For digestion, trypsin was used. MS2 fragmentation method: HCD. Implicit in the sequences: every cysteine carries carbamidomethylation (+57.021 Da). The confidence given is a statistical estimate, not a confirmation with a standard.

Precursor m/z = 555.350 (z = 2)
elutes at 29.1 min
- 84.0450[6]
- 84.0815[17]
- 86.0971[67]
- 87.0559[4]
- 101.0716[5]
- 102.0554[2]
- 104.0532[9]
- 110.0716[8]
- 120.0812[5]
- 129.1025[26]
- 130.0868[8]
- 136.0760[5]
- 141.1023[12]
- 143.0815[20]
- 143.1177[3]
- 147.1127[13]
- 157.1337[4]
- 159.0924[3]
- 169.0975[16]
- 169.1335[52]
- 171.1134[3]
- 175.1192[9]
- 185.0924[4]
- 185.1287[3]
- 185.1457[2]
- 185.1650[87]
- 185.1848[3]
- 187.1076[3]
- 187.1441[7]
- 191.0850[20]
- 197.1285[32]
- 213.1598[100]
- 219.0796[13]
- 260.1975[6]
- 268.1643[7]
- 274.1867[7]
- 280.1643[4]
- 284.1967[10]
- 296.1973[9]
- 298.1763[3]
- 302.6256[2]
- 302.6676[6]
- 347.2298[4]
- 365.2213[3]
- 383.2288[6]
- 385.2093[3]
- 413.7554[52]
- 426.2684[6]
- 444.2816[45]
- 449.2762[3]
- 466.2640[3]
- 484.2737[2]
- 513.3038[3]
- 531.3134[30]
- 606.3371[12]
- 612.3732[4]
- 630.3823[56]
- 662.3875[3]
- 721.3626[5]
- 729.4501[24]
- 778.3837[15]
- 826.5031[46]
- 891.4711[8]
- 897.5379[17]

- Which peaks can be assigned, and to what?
  213.1598 b2, 185.1650 a2, 86.0971 imm L/I, 630.3823 y6, 413.7554 y8(2+), 169.1335 int. PV-CO, 826.5031 y8, 444.2816 y4, 197.1285 int. PV, 531.3134 y5, 129.1025 y1-H2O, 729.4501 y7, 897.5379 y9, 84.0815 imm K-NH3, 169.0975 int. AP, 147.1127 y1, 141.1023 int. AP-CO, 284.1967 b3, 296.1973 int. PVV, 130.0868 y1-NH3, 268.1643 int. APV, 383.2288 int. PVVS, 426.2684 y4-H2O, 260.1975 y2, 280.1643 int. PSL-H2O, 185.0924 int. SP, 347.2298 y3, 157.1337 int. LA-CO, 612.3732 y6-H2O, 298.1763 int. PSL, 513.3038 y5-H2O, 185.1287 int. LA, 449.2762 y9(2+), 187.1076 int. VS, 385.2093 int. SPSL

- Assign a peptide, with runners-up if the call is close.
  1) VLAPVVSPSLK (confidence 99%)